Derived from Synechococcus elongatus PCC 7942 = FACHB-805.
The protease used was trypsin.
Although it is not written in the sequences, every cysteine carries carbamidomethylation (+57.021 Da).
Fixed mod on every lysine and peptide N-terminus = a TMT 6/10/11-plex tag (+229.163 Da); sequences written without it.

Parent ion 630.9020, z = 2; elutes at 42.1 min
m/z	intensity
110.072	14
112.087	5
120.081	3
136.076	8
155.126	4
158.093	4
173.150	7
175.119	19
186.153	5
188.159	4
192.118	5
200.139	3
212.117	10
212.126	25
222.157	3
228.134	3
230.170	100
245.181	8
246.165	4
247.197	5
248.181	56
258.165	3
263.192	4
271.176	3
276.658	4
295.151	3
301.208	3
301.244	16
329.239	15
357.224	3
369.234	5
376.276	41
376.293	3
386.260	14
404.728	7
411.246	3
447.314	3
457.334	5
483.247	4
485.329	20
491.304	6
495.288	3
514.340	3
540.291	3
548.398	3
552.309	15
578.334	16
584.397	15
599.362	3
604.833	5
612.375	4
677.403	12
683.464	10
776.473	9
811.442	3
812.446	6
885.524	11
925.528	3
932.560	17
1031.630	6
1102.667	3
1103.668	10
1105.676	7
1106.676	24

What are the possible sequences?
VGVVVSDK
Reliability: 99%
Other possibilities: none

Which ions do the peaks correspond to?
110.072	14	?
112.087	5	?
120.081	3	?
136.076	8	?
155.126	4	?
158.093	4	?
173.150	7	?
175.119	19	?
186.153	5	?
188.159	4	?
192.118	5	?
200.139	3	?
212.117	10	?
212.126	25	?
222.157	3	?
228.134	3	?
230.170	100	tag ion
245.181	8	?
246.165	4	?
247.197	5	?
248.181	56	?
258.165	3	?
263.192	4	?
271.176	3	?
276.658	4	?
295.151	3	?
301.208	3	?
301.244	16	a1
329.239	15	b1
357.224	3	?
369.234	5	?
376.276	41	y1
376.293	3	?
386.260	14	b2
404.728	7	?
411.246	3	?
447.314	3	?
457.334	5	a3
483.247	4	?
485.329	20	b3
491.304	6	y2
495.288	3	?
514.340	3	?
540.291	3	?
548.398	3	?
552.309	15	?
578.334	16	y3
584.397	15	b4
599.362	3	?
604.833	5	?
612.375	4	?
677.403	12	y4
683.464	10	b5
776.473	9	y5
811.442	3	?
812.446	6	?
885.524	11	b7
925.528	3	?
932.560	17	y7
1031.630	6	?
1102.667	3	?
1103.668	10	?
1105.676	7	?
1106.676	24	?

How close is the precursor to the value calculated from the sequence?
The computed m/z is 630.9000; the error is therefore +3.1 ppm.